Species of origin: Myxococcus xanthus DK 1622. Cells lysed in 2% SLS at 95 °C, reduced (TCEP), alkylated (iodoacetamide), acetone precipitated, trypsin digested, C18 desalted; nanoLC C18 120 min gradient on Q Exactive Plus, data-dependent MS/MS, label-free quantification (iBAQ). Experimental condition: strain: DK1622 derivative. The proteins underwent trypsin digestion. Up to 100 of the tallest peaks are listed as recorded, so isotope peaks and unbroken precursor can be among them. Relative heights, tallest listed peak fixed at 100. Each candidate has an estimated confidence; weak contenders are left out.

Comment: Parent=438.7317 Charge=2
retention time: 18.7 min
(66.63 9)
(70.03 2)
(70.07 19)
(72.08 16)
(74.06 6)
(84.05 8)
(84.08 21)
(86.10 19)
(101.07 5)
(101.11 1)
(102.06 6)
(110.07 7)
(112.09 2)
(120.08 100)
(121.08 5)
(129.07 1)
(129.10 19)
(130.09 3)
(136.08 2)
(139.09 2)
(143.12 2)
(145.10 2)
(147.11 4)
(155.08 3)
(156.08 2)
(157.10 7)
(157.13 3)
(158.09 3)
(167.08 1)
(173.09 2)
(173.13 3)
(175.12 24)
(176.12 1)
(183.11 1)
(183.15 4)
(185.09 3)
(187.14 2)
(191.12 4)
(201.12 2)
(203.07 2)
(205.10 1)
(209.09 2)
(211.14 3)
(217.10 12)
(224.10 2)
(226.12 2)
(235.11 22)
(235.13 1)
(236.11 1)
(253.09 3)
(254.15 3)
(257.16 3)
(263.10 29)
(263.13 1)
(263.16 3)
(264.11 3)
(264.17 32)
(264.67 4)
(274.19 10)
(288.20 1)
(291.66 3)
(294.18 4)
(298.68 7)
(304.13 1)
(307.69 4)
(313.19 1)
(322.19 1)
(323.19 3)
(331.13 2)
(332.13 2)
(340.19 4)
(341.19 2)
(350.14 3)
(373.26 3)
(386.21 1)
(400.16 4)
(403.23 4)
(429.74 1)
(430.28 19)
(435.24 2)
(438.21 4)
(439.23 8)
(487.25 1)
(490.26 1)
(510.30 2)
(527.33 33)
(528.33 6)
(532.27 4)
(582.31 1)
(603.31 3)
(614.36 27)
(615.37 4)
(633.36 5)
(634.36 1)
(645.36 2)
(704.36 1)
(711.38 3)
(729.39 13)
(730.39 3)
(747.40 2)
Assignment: FDSPGVVR - 99%
Mods: none | Elemental formula: C39H61N11O12 | Theoretical neutral mass: 875.4501 Da | Mass error: -1.4 ppm | From protein: TonB-dependent receptor (MXAN_7331, Q1CVX9) | Location: 357-364 | Taxon: Myxococcus xanthus | Precursor neutral mass: 875.449 Da | Order not shown by the fragments: none
Peak identities:
P immonium 70.07
V immonium 72.08
R-17 immonium 112.09
F immonium 120.08
F immonium M+1 121.08
internal GV-28 129.10
internal PG 155.08
internal GV 157.10
y1-17 158.09
internal SP-18 167.08
y1 175.12
y1 M+1 176.12
internal SP 185.09
internal DS 203.07
a2 235.11
a2 M+1 236.11
internal PGV 254.15
y2-17 257.16
b2 263.10
b2 M+1 264.11
y5^2+ 264.17
y5^2+ M+1 264.67
y2 274.19
y6-18^2+ 298.68
y6^2+ 307.69
b3-18 332.13
b3 350.14
y3 373.26
y4 430.28
y5-17 510.30
y5 527.33
y5 M+1 528.33
y6 614.36
y6 M+1 615.37
y7-18 711.38
y7 729.39
y7 M+1 730.39
Apparently also in the isolation window: FDHPITAEEVR, charge 3, m/z 438.55; its peaks: b3 400.16, y3 403.23, y4 532.27, y5 603.31, y6 704.36